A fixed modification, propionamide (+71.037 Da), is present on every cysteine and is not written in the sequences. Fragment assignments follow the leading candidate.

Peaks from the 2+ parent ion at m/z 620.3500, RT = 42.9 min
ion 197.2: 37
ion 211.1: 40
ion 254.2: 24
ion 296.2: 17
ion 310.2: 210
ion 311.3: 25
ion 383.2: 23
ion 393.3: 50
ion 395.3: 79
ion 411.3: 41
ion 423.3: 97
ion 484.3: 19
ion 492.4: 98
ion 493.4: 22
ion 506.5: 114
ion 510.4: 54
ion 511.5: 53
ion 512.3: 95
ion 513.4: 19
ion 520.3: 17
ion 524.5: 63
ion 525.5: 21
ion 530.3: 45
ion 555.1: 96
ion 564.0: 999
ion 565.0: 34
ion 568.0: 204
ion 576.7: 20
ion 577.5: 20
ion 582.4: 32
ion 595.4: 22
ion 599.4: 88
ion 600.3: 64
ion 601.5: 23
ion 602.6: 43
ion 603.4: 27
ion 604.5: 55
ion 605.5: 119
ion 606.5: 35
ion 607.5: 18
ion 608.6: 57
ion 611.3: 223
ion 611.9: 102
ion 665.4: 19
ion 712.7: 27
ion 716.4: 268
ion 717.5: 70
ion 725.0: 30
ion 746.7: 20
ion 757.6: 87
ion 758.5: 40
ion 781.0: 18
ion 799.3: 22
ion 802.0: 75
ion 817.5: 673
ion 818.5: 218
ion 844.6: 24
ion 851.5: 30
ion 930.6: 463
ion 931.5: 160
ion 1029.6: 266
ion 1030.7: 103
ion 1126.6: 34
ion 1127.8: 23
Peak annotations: 211.1: b2; 310.2: b3; 395.3: a4; 423.3: b4; 506.5: b5-18 or y9-18^2; 520.3: y4; 524.5: b5; 525.5: b5 M+1; 555.1: y10-18^2; 564.0: y10^2; 568.0: b10^2; 599.4: y5-18; 605.5: b6-18; 606.5: b6-18 M+1; 611.3: precursor-18^2; 716.4: y6; 717.5: y6 M+1; 817.5: y7; 818.5: y7 M+1; 930.6: y8; 931.5: y8 M+1; 1029.6: y9; 1030.7: y9 M+1; 1126.6: y10; 1127.8: y10 M+1
Call: IPVLTVPREES (99%)
Share of listed intensity explained: 75% | Backbone bonds with an ion: 7 of 10 | Neutral mass: 1238.685 Da | Order taken from the database: V6-P7, R8-E10

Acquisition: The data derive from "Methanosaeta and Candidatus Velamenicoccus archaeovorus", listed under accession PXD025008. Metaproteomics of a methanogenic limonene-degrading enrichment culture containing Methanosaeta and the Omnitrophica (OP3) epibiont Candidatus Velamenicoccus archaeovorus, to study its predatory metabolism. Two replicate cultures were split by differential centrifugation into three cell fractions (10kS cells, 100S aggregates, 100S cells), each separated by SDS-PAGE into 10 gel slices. Experimental condition: run type: fraction series; organism: Methanosaeta and Candidatus Velamenicoccus archaeovorus (enrichment culture); material: cells; medium: methanogenic medium with limonene as carbon source; fraction: gel slice 10. Proteins were cut into peptides with trypsin. Fragmentation by CID; spectra measured on LTQ Orbitrap Velos. Fragment masses are of low resolution, good to about 0.5 m/z.